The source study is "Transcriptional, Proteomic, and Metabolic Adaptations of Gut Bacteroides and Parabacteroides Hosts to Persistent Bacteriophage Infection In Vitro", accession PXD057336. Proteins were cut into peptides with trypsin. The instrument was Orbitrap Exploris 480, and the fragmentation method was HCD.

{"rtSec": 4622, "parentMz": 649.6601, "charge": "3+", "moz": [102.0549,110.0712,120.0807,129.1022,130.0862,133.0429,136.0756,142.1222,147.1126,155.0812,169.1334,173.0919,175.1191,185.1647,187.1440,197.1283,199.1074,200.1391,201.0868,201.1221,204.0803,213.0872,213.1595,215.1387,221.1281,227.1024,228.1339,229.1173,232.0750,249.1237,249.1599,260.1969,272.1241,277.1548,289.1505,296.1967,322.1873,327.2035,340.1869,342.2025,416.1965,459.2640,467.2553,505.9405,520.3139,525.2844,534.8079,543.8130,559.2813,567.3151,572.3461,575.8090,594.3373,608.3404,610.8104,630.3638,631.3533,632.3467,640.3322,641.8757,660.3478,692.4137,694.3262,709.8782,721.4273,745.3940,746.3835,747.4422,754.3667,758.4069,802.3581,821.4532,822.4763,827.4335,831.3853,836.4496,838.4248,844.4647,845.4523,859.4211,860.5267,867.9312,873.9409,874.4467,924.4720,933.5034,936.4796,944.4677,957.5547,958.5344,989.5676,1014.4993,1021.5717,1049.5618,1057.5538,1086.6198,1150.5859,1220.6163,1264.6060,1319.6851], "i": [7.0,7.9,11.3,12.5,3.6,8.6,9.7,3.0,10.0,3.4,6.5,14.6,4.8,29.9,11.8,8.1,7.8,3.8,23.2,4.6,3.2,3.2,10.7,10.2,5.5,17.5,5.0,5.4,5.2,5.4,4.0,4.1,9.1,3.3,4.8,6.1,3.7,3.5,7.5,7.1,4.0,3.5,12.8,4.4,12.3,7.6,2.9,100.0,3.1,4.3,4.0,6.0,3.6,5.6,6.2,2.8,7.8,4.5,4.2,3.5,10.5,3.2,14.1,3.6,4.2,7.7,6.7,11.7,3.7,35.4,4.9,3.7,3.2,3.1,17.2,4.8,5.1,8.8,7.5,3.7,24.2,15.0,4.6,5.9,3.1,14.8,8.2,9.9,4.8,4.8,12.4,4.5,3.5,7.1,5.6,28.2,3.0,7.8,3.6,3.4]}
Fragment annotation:
immonium E 102.0549
immonium H 110.0712
immonium C(cam) 133.0429
immonium Y 136.0756
a2+ 173.0919
y1+ 175.1191
b2+ 201.0868
b3+ 272.1241
int PVV 296.1967
y8++ 416.1965
y15+++ 559.2813
int PVVYL 572.3461
y11++ 610.8104
y12++ 660.3478
y7+ 694.3262
y13++ 709.8782
y14++ 758.4069
y8+ 831.3853
y15++ 838.4248
y16++ 873.9409
y16++ 13C 874.4467
y9+ 944.4677
y10+ 1057.5538
y11+ 1220.6163
y12+ 1319.6851
Best candidate: AEAC(+57.02)PVVYLLHGYGGNAR
ID confidence: probable, 90%
Lower-ranked matches: none
Calculated monoisotopic mass: 1945.9469 Da; Share of listed intensity explained: 27%
Another precursor seems to contribute: VINLDKDSEPDIYNAIK, 3+, precursor 649.68. Ions: y1+ 147.1126, b2+ 213.1595, y2+ 260.1969, b3+ 327.2035, y5+ 608.3404, y6+ 721.4273, y7+ 836.4496, y8+ 933.5034, y11+ 1264.6060